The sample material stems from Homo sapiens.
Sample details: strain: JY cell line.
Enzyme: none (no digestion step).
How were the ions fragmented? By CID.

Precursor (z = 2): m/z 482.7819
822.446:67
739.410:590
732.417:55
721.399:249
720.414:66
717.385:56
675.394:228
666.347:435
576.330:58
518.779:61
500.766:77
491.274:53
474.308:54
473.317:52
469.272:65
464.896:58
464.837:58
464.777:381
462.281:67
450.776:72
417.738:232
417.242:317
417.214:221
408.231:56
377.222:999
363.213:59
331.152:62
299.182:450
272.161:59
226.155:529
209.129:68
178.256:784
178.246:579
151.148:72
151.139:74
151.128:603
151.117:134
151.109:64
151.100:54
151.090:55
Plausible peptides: {"KPHVNVGTI": "85%", "PKHVNVGTI": "15%"}
Precursor error: -1.0 ppm
Matched intensity: 28%
Cleavages seen: 7 of 8
Protein match: Elongation factor Tu, mitochondrial (TUFM, P49411)
Location: 58-66
Organism: Homo sapiens
Order not shown by the fragments: K1-P2
Fragment assignments for the first candidate:
822.446:67 unknown
739.410:590 y7
732.417:55 b7
721.399:249 y7-H2O
720.414:66 unknown
717.385:56 unknown
675.394:228 b6
666.347:435 unknown
576.330:58 b5
518.779:61 unknown
500.766:77 unknown
491.274:53 unknown
474.308:54 unknown
473.317:52 unknown
469.272:65 unknown
464.896:58 unknown
464.837:58 unknown
464.777:381 unknown
462.281:67 b4
450.776:72 unknown
417.738:232 unknown
417.242:317 b8++
417.214:221 unknown
408.231:56 b8-H2O++
377.222:999 unknown
363.213:59 b3
331.152:62 unknown
299.182:450 unknown
272.161:59 y3-H2O
226.155:529 b2
209.129:68 b2-NH3
178.256:784 unknown
178.246:579 unknown
151.148:72 unknown
151.139:74 unknown
151.128:603 unknown
151.117:134 unknown
151.109:64 unknown
151.100:54 unknown
151.090:55 unknown